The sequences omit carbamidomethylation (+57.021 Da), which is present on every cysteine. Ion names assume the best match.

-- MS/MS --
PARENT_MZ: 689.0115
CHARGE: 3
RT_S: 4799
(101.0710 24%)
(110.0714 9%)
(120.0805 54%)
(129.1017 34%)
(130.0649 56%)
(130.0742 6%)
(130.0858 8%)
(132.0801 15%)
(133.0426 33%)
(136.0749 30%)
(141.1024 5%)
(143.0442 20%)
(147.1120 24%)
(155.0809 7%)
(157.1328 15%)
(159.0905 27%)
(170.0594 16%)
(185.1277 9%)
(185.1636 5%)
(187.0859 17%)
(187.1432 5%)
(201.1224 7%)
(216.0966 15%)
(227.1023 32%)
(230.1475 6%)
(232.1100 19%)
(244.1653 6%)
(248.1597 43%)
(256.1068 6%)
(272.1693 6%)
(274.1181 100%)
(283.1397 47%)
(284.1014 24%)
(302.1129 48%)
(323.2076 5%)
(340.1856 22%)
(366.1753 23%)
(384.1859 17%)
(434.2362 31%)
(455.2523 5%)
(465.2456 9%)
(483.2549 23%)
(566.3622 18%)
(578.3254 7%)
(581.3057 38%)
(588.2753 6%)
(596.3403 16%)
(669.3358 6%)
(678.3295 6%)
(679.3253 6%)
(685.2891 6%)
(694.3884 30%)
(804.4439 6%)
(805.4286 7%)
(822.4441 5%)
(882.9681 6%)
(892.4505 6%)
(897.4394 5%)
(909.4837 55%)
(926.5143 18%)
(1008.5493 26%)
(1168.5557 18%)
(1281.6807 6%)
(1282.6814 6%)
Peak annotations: 101.07: imm(Q) | 120.08: imm(F) | 129.10: y1-H2O | 130.09: y1-NH3 | 133.04: imm(C(cam)) | 147.11: y1 | 155.08: int(PG) | 159.09: imm(W) | 201.12: int(TV) | 216.10: int(SQ) | 230.15: y2-H2O | 248.16: y2 | 274.12: a2 | 283.14: int(PGQ) | 284.10: b2-H2O | 302.11: b2 | 384.19: int(PGQT) | 434.24: y3 | 455.25: y7²⁺ | 483.25: int(PGQTV) | 581.31: y4 | 596.34: int(PGQTVL) | 685.29: b6 | 694.39: y5 | 804.44: y6-H2O | 805.43: y13²⁺ | 822.44: y6 | 892.45: y7-NH3 | 897.44: b8 | 909.48: y7 | 1008.55: y8 | 1281.68: y10 | 1282.68: y10+i
Candidate peptides: {"DWPGQTVLCVSQIFWTK": "confident"}
Mods: only the fixed ones | Precursor error: -0.6 ppm | Share of listed intensity explained: 65% | Protein: Dynein axonemal heavy chain 7 (DNAH7, Q8WXX0) | Residues: 1177-1193 | Residues whose order the peaks leave open: D1-W2, P3-G4, Q5-T6

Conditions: The sample was obtained from Homo sapiens. Digestion was done with trypsin. Fragmentation method: HCD.